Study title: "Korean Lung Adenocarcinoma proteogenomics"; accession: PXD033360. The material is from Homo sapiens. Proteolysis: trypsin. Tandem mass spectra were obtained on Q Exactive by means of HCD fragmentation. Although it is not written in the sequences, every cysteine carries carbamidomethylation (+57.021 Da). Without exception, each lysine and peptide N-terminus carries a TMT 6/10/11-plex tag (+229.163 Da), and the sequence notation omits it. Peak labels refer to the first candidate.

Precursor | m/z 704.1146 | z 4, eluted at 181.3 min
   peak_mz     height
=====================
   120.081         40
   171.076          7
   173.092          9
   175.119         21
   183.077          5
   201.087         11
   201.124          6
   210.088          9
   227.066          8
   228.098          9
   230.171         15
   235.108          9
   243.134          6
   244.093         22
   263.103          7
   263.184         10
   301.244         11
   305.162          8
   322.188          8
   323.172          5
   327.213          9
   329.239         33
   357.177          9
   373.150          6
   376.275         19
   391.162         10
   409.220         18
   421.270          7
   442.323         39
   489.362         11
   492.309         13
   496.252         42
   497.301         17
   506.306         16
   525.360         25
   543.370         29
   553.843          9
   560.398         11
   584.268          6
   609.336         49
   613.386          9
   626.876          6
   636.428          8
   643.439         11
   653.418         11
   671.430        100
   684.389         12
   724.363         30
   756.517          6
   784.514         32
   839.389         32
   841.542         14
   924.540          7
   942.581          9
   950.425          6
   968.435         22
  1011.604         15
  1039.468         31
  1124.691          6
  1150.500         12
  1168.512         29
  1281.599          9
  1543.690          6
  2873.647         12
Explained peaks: 175.119 y1; 322.188 y2; 409.220 y3; 496.252 y4; 609.336 y5; 724.363 y6; 839.389 y7; 968.435 y8; 1039.468 y9; 1168.512 y10; 1281.599 y11; 1543.690 y13; 329.239 b1; 442.323 b2; 543.370 b3; 671.430 b4; 784.514 b5; 841.542 b6; 942.581 b7; 305.162 y2-NH3; 950.425 y8-H2O; 1150.500 y10-H2O; 525.360 b3-H2O; 653.418 b4-H2O; 1011.604 b8-H2O; 1124.691 b9-H2O; 301.244 a1; 643.439 a4; 756.517 a5; 173.092 EA-CO internal; 183.077 EA-H2O internal; 201.087 EA internal; 201.124 SI internal; 235.108 SF internal; 243.134 IE internal; 244.093 QD internal; 263.103 DF internal; 357.177 IQD internal; 391.162 QDF internal; 120.081 Imm-F; 230.171 tag ion
Call: VLTQIGTSIQDFIEAEDDLSSFR (very strong, 99%)
Modifications: only the fixed ones | Chemical formula: C121[13C]4H198N29[15N]O43 | Bonds covered: 19 of 22 | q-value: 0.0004 | Protein: Periostin (POSTN, Q15063)